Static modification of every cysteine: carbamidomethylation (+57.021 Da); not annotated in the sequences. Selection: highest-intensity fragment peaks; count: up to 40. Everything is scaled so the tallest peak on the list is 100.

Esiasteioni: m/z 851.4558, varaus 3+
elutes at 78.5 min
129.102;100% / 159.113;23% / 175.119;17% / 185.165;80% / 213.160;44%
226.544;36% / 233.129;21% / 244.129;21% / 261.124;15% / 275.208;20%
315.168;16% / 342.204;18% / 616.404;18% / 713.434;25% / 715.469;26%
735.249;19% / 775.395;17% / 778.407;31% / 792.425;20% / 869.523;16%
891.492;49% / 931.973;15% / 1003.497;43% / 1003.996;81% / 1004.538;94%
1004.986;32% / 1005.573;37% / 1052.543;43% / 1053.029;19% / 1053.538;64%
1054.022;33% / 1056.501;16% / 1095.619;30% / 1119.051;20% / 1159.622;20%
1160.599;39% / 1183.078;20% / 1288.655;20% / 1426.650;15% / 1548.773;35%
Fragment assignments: y(2) +KK = 275.21 | y(5) +VEI = 616.40 | y(6) +V = 715.47 | y(10) = 1159.62 | y(11) +E = 1288.66 | y(13) +PY = 1548.77 | b(2) +IV = 213.16 | b(3) +E = 342.20 | b(7) = 778.41 | b(8) +I = 891.49 | y(1)-H2O = 129.10 | a(2) = 185.17 | int PYEDDD = 735.25
Interpretation: IVELADHILPYEDDDVVVEIKK
Match probability: 90%
Modified residues: none
Explained intensity: 37%
Taxon: Fervidobacterium pennivorans
Residues the ladder does not order: I1-V2, L4-H7, P10-Y11, D13-V16, V18-I20

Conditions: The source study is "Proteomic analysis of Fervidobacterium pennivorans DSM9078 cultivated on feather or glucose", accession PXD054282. The biological material was derived from Fervidobacterium pennivorans DSM 9078. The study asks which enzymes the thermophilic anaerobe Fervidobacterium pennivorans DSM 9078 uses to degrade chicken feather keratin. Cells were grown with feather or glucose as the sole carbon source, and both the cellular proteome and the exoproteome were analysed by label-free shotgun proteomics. Sample conditions: strain: DSM 9078; genome: CP003260. Cleaved with trypsin. MS instrument: Orbitrap Exploris 480.